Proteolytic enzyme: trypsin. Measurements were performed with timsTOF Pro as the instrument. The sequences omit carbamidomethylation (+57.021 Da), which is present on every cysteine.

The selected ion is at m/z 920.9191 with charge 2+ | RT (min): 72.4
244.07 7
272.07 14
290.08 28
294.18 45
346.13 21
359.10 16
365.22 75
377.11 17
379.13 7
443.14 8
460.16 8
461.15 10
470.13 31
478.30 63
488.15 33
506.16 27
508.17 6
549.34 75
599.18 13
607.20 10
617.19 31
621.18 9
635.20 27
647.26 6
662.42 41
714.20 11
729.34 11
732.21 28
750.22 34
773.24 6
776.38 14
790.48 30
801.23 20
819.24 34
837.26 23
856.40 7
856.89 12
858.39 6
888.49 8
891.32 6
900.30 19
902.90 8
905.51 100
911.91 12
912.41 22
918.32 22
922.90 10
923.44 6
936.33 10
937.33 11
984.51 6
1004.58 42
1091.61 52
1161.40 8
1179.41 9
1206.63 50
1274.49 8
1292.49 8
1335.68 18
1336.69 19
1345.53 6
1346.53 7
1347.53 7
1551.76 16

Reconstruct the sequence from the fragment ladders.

A precursor at m/z 920.9191 with charge 2+ means a neutral mass of 1839.824 Da.

y series, read from the C-terminus, beginning at water plus a proton (19.018):
y2 294.18: +275.16 = possibly F + K
y3 365.22: +71.04 = A
y4 478.30: +113.08 = L/I
y5 549.34: +71.04 = A
y6 662.42: +113.08 = L/I
y7 790.48: +128.06 = Q
y8 905.51: +115.03 = D
y9 1004.58: +99.07 = V
y10 1091.61: +87.03 = S
y11 1206.63: +115.02 = D
y12 1335.68: +129.05 = E
y14 1551.76: +216.08 = possibly D + T, or E + S
Spacing between the final y ion and MH+: 289.07 = possibly C(+57.02) + E

b ions read from the N-terminal end; the starting point is a proton (1.007):
b2 290.08: +289.07 = possibly C(+57.02) + E
b3 377.11: +87.03 = S
b4 506.16: +129.05 = E
b5 635.20: +129.04 = E
b6 750.22: +115.02 = D
b7 837.26: +87.04 = S
b8 936.33: +99.07 = V
b10 1179.41: +243.08 = possibly D + Q, or E + N
b11 1292.49: +113.08 = L/I

Combined: [289.07]SEEDSVDQLALA[275.16]. These steps give only the mass of each gap. L is written for L/I.

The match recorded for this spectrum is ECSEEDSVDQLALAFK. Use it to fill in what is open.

Gap 289.07 -> EC[Carbamidomethyl] (289.073)
Gap 275.16 -> FK (275.163)
Its calculated mass is 1839.820 Da, and the precursor gives 1839.824.

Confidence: near certain
Fragment annotation:
272.07: b2-18
290.08: b2
294.18: y2
346.13: int(SEE)
359.10: b3-18
365.22: y3
377.11: b3
461.15: int(SEED)
478.30: y4
488.15: b4-18
506.16: b4
549.34: y5
607.20: a5
617.19: b5-18
635.20: b5
662.42: y6
732.21: b6-18
750.22: b6
776.38: y14(2+)
790.48: y7
819.24: b7-18
837.26: b7
856.40: y15(2+)
888.49: y8-17
905.51: y8
911.91: precursor-18(2+)
912.41: precursor-17(2+)
918.32: b8-18
936.33: b8
937.33: b8 iso1
1004.58: y9
1091.61: y10
1161.40: b10-18
1179.41: b10
1206.63: y11
1274.49: b11-18
1292.49: b11
1335.68: y12
1336.69: y12 iso1
1345.53: b12-18
1346.53: b12-18 iso1
1347.53: b12-18 iso2
1551.76: y14